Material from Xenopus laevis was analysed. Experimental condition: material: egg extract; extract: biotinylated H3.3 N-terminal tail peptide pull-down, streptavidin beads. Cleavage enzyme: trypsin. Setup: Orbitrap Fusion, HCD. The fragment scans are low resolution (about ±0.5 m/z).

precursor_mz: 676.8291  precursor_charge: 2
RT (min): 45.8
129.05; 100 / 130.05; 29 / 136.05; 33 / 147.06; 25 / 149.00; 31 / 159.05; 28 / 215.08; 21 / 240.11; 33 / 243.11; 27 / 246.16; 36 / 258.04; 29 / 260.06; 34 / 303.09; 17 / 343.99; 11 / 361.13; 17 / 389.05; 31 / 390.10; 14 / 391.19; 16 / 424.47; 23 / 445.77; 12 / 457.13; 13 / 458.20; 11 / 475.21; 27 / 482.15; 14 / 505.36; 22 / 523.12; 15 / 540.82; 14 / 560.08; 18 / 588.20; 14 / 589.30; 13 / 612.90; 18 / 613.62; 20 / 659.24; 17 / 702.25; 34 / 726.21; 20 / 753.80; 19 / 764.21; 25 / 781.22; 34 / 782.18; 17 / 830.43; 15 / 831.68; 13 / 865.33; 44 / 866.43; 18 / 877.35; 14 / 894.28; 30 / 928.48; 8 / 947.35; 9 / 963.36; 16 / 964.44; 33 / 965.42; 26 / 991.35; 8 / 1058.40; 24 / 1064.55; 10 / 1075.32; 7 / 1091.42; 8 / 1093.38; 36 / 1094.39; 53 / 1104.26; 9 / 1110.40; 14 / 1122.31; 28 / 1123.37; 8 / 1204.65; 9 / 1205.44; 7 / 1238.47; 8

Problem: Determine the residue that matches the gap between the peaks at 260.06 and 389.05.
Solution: The observed gap, 128.99, agrees with the residue mass of glutamate (E), 129.04.

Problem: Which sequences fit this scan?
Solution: MQEVYNLNDVK
Probability correct: 0.99

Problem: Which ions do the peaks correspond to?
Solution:
y1-H2O	129.05
imm. Y	136.05
y1	147.06
b2-NH3	243.11
y2	246.16
b2	260.06
y3 or a3	361.13
b3	389.05
y4	475.21
y5	588.20
y6	702.25
y7	865.33
y7 isotope	866.43
y8	964.44
y8 isotope	965.42
y9-H2O	1075.32
y9	1093.38

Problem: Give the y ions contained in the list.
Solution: y1, y2, y4, y5, y6, y7, y8 and y9.

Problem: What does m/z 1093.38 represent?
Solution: m/z 1093.38, ion y9, the last 9 residues (EVYNLNDVK), charge 1+.

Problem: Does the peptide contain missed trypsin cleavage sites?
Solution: No site was missed.

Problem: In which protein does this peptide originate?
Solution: Leukotriene A-4 hydrolase (lta4h.L, Q6IP81), residues 517 to 527.